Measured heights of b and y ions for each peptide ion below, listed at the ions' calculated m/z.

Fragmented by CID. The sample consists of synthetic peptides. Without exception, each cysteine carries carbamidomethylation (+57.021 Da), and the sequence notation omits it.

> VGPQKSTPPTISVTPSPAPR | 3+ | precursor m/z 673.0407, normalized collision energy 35
	(272.17,2) = y2+
	(312.68,4) = y6++
	(363.20,6) = y7++
	(382.21,2) = b4+
	(412.73,1) = y8++
	(440.26,6) = y4+
	(456.25,2) = y9++
	(497.27,4) = b10++
	(510.30,4) = b5+
	(512.79,1) = y10++
	(527.29,7) = y5+
	(553.81,14) = b11++
	(563.32,2) = y11++
	(597.34,17) = b6+
	(611.84,6) = y12++
	(624.35,100) = y6+
	(646.86,31) = b13++
	(697.39,60) = b14++
	(698.38,17) = b7+
	(725.39,80) = y7+
	(745.91,2) = b15++
	(789.43,6) = b16++
	(795.44,3) = b8+
	(818.46,1) = y16++
	(824.46,9) = y8+
	(873.48,3) = b18++
	(882.49,1) = y17++
	(892.49,1) = b9+
	(911.49,13) = y9+
	(922.00,1) = b19++
	(959.52,1) = y19++
	(993.54,2) = b10+
	(1106.62,4) = b11+
	(1292.72,2) = b13+
	(1393.77,1) = b14+

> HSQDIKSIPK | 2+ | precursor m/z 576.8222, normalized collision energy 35
	(225.10,24) = b2+
	(244.17,94) = y2+
	(353.16,6) = b3+
	(357.25,12) = y3+
	(444.28,24) = y4+
	(455.24,12) = b8++
	(468.18,29) = b4+
	(503.77,24) = b9++
	(508.29,41) = y9++
	(581.27,12) = b5+
	(685.46,35) = y6+
	(709.36,18) = b6+
	(800.49,18) = y7+
	(909.48,100) = b8+
	(928.55,35) = y8+
	(1006.53,6) = b9+
	(1015.58,24) = y9+

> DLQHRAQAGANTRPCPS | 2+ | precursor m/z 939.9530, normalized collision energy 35
	(460.19,2) = y4+
	(616.29,1) = y5+
	(650.34,3) = b5+
	(693.34,2) = y13++
	(710.36,10) = b13++
	(717.33,2) = y6+
	(721.37,1) = b6+
	(761.87,4) = y14++
	(825.90,2) = y15++
	(831.38,2) = y7+
	(838.91,3) = b15++
	(849.43,3) = b7+
	(882.44,100) = y16++
	(887.43,6) = b16++
	(902.41,2) = y8+
	(920.47,2) = b8+
	(959.44,5) = y9+
	(1030.47,4) = y10+
	(1048.53,2) = b10+
	(1158.53,3) = y11+
	(1162.57,2) = b11+
	(1229.57,10) = y12+

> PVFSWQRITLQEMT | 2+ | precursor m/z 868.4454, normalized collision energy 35
	(344.20,5) = b3+
	(380.15,2) = y3+
	(508.21,5) = y4+
	(558.30,2) = b9++
	(614.85,2) = b10++
	(617.31,1) = b5+
	(621.29,4) = y5+
	(678.87,19) = b11++
	(722.34,4) = y6+
	(743.40,100) = b12++
	(745.37,5) = b6+
	(770.38,7) = y12++
	(808.92,32) = b13++
	(835.42,2) = y7+
	(901.47,6) = b7+
	(991.52,4) = y8+
	(1014.55,22) = b8+
	(1115.60,18) = b9+
	(1119.58,4) = y9+
	(1228.68,26) = b10+
	(1305.66,2) = y10+
	(1356.74,15) = b11+
	(1392.69,2) = y11+
	(1485.78,4) = b12+
	(1539.76,2) = y12+

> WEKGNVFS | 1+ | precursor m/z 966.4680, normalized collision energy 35
	(316.13,2) = b2+
	(444.22,5) = b3+
	(501.25,6) = b4+
	(523.25,1) = y5+
	(615.29,11) = b5+
	(651.35,68) = y6+
	(714.36,92) = b6+
	(780.39,4) = y7+
	(861.43,100) = b7+

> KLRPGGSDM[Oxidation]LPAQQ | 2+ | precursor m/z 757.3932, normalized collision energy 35
	(275.14,4) = y2+
	(398.29,16) = b3+
	(443.22,45) = y4+
	(536.28,4) = b10++
	(552.36,1) = b5+
	(556.31,5) = y5+
	(584.81,3) = b11++
	(609.38,3) = b6+
	(620.33,13) = b12++
	(636.80,3) = y12++
	(684.36,100) = b13++
	(693.35,32) = y13++
	(696.42,4) = b7+
	(703.34,24) = y6+
	(811.44,43) = b8+
	(958.48,7) = b9+
	(1071.56,65) = b10+
	(1116.50,19) = y11+
	(1168.61,1) = b11+
	(1239.65,15) = b12+
	(1272.60,4) = y12+
	(1367.71,5) = b13+
	(1385.68,1) = y13+